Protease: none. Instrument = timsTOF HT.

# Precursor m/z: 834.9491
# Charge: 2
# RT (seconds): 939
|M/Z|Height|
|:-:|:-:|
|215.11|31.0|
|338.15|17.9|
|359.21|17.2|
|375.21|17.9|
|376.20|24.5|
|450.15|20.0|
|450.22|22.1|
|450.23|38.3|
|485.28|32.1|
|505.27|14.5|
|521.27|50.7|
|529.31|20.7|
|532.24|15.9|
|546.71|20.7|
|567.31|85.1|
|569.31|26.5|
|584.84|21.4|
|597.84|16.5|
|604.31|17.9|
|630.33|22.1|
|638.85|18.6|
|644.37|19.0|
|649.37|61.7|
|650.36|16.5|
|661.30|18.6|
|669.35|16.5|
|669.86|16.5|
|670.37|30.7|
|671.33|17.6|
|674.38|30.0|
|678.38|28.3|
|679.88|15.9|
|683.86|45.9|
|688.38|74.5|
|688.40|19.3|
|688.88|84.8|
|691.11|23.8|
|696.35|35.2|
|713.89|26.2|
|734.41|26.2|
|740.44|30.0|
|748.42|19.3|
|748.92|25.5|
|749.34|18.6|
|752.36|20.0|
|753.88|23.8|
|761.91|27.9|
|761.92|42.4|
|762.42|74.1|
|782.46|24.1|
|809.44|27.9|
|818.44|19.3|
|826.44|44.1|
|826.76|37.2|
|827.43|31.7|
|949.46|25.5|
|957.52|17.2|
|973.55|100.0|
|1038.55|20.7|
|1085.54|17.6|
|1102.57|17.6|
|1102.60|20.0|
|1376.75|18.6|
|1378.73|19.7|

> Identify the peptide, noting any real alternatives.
{"AMKHVEPQVKQVFQ": "99%"}

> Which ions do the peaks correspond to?
521.27 y4
649.37 y5
973.55 y8
1102.60 y9
669.86 y11++
567.31 b5
696.35 b6
638.85 b11++
688.38 b12++
761.91 b13++
450.22 b4-H2O
630.33 b11-NH3++
679.88 b12-NH3++
826.44 prec-NH3++
688.88 b12++ isotope

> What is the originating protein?
Mitochondrial import inner membrane translocase subunit TIM14 (Dnajc19, Q9CQV7), residues 25 to 38.

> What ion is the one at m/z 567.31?
You are looking at b5 at m/z 567.31, which corresponds to the first 5 residues (AMKHV), charge 1+.

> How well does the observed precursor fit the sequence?
Computed m/z 834.9481, giving +1.1 ppm error.

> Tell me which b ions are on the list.
b5, b6, b11, b12 and b13.